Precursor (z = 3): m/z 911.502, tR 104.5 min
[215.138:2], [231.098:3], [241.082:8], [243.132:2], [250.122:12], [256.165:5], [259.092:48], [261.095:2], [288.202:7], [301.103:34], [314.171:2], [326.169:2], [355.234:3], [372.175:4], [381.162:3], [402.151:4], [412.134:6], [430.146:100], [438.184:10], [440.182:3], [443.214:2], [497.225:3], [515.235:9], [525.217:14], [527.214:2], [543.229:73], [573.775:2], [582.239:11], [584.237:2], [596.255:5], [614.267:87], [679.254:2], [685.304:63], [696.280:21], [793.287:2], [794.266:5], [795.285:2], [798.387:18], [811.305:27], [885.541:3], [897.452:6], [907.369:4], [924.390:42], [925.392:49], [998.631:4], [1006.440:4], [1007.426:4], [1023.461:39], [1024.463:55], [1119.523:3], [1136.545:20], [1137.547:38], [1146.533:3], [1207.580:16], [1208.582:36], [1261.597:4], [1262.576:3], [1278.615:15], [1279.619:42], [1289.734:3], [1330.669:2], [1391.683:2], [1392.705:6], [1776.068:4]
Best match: FRLENDLEELALYQIQLLKDLR
ID confidence: good, 90%
Runners-up: none
Formula: C124H202N32O37; Calculated monoisotopic mass: 2731.4909 Da; Cleavages seen: 6 of 21; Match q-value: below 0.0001; Protein match: Bifunctional coenzyme A synthase (COASY, Q13057)
Fragment annotation: y2 = 288.202; y7 = 885.541; y8 = 998.631; y10 = 1289.734; b9 = 1146.533; b9++ = 573.775; b11 = 1330.669

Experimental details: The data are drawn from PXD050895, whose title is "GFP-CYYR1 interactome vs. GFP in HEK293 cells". The material is from Homo sapiens. Sample details: strain: HEK293; material: cell lysate; extract: GFP-Trap affinity pull-down. Proteins were cut into peptides with trypsin. For these measurements the instrument was Q Exactive HF-X and fragmentation was done by HCD.